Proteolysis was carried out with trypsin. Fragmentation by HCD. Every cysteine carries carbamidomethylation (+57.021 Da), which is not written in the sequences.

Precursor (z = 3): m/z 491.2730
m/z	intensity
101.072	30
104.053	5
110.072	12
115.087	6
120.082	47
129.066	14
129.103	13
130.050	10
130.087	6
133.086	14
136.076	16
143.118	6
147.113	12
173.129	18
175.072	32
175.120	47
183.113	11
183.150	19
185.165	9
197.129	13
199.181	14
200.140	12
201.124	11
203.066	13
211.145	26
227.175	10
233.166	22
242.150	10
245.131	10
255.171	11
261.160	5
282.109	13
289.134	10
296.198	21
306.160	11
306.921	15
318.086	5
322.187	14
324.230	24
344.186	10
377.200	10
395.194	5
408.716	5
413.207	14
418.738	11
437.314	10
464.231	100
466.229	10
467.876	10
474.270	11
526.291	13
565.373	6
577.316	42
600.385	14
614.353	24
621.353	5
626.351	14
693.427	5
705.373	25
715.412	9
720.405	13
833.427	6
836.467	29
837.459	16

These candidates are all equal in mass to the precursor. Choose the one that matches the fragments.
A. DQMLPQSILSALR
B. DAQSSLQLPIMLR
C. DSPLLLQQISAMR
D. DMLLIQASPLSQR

Option: C; peptide: DSPLLLQQISAMR.

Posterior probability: 0.99
Assignments:
- immonium Q, 101.07
- immonium M, 104.05
- a_2, 175.07
- y_1, 175.12
- b_2, 203.07
- b_3-18, 282.11
- y_2-17, 289.13
- y_2, 306.16
- int(PLL), 324.23
- y_6-18^2, 344.19
- y_3, 377.20
- b_4-18, 395.19
- b_4, 413.21
- int(PLLL), 437.31
- y_4, 464.23
- b_5, 526.29
- int(PLLLQ), 565.37
- y_5, 577.32
- b_6-18, 621.35
- int(PLLLQQ), 693.43
- y_6, 705.37
- y_7, 833.43